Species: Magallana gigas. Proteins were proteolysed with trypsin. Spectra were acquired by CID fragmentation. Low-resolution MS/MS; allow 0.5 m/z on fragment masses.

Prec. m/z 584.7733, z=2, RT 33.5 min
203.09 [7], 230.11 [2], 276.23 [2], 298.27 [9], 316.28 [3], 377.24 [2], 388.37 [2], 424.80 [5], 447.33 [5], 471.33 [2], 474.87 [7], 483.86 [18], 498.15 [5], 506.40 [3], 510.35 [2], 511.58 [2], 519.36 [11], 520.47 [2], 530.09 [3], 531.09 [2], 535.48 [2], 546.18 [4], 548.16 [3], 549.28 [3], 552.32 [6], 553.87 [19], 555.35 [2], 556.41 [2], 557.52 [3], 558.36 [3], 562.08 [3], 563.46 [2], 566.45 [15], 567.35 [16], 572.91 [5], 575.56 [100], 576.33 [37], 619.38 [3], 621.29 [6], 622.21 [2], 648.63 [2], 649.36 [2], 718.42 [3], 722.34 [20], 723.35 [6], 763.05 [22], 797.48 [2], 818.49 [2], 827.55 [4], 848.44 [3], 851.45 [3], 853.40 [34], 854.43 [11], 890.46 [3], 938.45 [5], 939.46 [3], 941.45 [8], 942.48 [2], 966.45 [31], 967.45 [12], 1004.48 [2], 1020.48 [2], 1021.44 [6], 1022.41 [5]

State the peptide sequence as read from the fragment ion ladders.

The precursor, m/z 584.7733 with charge state 2+, has neutral mass 1167.532 Da.

y ions in order from the C-terminus, measured from water plus a proton (19.018):
y2 276.23: +257.21 = maybe A + W, or C(+57.02) + P, or E + K/Q, or R + T; order not shown
y3 377.24: +101.01 = T
y4 506.40: +129.16 = E
y5 621.29: +114.89 = D
y6 722.34: +101.05 = T
y7 853.40: +131.06 = M
y8 966.45: +113.05 = L/I
Last y ion to MH+: 202.09 = maybe A + M, or D + S, or T + T; order not shown

Beginning at a proton (1.007), read the b ions from the N-terminus:
b2 203.09: +202.08 = maybe A + M, or D + S, or T + T; order not shown
b3 316.28: +113.19 = L/I
b4 447.33: +131.05 = M
b? 1022.41: +575.08 = a gap that this step does not resolve
Remainder from the last b ion to MH+ minus water: 128.12 = K/Q

b 1022.41 plus y 276.23 differs from the neutral mass plus two protons by 129.09 = E

Putting the steps together: [202.08]LMTDETE(K/Q). This is not a full sequence. L is written for L/I.

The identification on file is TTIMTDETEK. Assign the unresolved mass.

202.08 = TT (calculated 202.095)
Calculated mass 1167.533 Da; observed 1167.532 Da.

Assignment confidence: confident
Matched peaks:
  276.23 y2
  377.24 y3
  506.40 y4
  621.29 y5
  722.34 y6
  853.40 y7
  966.45 y8
  483.86 y8 2+
  203.09 b2
  316.28 b3
  447.33 b4
  1022.41 b9
  298.27 b3-H2O
  1004.48 b9-H2O
  575.56 parent-H2O 2+
  622.21 y5 13C
  723.35 y6 13C
  854.43 y7 13C
  967.45 y8 13C